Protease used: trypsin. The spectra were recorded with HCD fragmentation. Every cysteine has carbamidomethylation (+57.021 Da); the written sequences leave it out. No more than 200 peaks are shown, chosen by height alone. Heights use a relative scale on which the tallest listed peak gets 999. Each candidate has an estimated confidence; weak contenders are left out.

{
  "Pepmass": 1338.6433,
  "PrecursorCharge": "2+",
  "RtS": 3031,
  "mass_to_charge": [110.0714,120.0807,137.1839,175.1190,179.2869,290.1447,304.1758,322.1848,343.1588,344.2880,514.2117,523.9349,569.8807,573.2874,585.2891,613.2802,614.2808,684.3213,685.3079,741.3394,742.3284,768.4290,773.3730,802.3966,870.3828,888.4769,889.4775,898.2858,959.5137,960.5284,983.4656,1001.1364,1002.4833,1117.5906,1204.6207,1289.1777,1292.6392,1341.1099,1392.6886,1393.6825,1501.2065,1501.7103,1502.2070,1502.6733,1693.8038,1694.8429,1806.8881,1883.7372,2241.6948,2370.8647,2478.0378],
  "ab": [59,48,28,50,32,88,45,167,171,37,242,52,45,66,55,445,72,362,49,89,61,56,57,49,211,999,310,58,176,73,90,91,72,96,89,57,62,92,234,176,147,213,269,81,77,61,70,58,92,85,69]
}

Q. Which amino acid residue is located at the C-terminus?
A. R, arginine.

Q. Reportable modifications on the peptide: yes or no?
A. The answer is yes: acetylation on the N-terminus.

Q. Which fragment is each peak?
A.
175.1190,y1
290.1447,y2
888.4769,y8
959.5137,y9
1117.5906,y11
1204.6207,y12
1392.6886,y14
1693.8038,y17
1806.8881,y18
514.2117,b4
613.2802,b5
684.3213,b6
741.3394,b7
870.3828,b8
983.4656,b9
585.2891,a5
343.1588,internal IND
614.2808,b5 isotope
889.4775,y8 isotope
1393.6825,y14 isotope

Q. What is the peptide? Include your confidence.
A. [Acetyl]-EINDVAGEIDSVTSSGTAPSTTLVDR (99%)

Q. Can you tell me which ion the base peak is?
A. The ion y8 gives the peak at m/z 888.4769; it corresponds to the last 8 residues (PSTTLVDR), charge 1+.

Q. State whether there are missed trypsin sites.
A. Missed cleavages: none.